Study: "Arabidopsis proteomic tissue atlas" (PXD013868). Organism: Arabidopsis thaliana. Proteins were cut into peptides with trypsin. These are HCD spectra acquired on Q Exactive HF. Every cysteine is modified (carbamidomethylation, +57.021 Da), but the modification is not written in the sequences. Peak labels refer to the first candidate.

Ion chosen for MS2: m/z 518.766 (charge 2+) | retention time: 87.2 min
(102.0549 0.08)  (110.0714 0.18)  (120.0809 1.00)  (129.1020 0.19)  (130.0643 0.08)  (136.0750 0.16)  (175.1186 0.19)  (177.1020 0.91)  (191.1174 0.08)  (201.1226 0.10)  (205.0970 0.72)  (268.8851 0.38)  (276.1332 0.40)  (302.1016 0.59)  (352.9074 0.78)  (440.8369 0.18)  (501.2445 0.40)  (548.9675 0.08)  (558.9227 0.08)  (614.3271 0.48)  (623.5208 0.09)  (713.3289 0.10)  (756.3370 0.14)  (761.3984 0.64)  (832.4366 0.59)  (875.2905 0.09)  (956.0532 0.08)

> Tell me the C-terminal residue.
Arginine, i.e. R.

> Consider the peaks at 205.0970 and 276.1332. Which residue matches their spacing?
Here the gap is 71.0362, a match for alanine (A) with its residue mass of 71.0371.

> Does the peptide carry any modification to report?
Modifications to report: none.

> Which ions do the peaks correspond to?
120.0809 is immonium F, 136.0750 is immonium Y, 175.1186 is y1, 177.1020 is a2, 205.0970 is b2, 276.1332 is b3, 501.2445 is y3, 614.3271 is y4, 761.3984 is y5, 832.4366 is y6

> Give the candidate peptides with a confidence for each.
{"GFAFIYYR": "99%"}

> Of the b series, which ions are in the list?
b2 and b3.